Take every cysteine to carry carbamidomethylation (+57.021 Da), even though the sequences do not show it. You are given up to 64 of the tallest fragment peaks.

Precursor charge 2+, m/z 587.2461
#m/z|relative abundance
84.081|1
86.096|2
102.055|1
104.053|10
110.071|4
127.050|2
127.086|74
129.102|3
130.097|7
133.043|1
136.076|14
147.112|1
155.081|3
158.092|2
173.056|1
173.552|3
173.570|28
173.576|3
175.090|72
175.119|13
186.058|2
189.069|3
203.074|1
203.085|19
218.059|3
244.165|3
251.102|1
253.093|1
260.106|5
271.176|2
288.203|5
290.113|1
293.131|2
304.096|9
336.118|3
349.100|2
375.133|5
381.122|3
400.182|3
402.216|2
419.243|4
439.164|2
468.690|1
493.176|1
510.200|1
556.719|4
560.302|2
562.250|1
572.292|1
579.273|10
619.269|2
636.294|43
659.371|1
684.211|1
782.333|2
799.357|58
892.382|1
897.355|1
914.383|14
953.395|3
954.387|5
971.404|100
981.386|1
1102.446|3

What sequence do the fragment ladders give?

The neutral mass is 1172.478 Da for the 2+ precursor at m/z 587.2461.

Start at 19.018 (water plus a proton) and follow the y series from the C-terminus:
y1 175.119: +156.101 = R
y2 288.203: +113.084 = L/I
y3 419.243: +131.040 = M
y4 579.273: +160.030 = C(+57.02)
y5 636.294: +57.021 = G
y6 799.357: +163.063 = Y
y7 914.383: +115.026 = D
y8 971.404: +57.021 = G
y9 1102.446: +131.042 = M
Going from the last y ion to the whole peptide (MH+): 71.04 = A

Here is the b series, read from the N-terminus and starting from a proton (1.007):
b2 203.085: +202.078 = a gap that fits A + M, or D + S, or T + T (order open)
b3 260.106: +57.021 = G
b4 375.133: +115.027 = D

The peptide matched here is AMGDYGCMLR; its mass is calculated as 1172.478 Da. Caveat: nothing in these steps tells L from I.

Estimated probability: 0.99
Fragment ions: {"86.096": "L/I immonium", "104.053": "M immonium", "133.043": "C(cam) immonium", "136.076": "Y immonium", "158.092": "y1-NH3+", "173.056": "internal GD", "175.090": "a2+", "175.119": "y1+", "189.069": "internal MG", "203.085": "b2+", "218.059": "internal GC", "260.106": "b3+", "271.176": "y2-NH3+", "288.203": "y2+", "304.096": "internal MGD", "336.118": "internal GDY", "349.100": "internal GCM", "375.133": "b4+", "381.122": "internal YGC", "400.182": "y6++", "402.216": "y3-NH3+", "419.243": "y3+", "562.250": "y4-NH3+", "579.273": "y4+", "619.269": "y5-NH3+", "636.294": "y5+", "782.333": "y6-NH3+", "799.357": "y6+", "897.355": "y7-NH3+", "914.383": "y7+", "953.395": "y8-H2O+", "954.387": "y8-NH3+", "971.404": "y8+", "1102.446": "y9+"}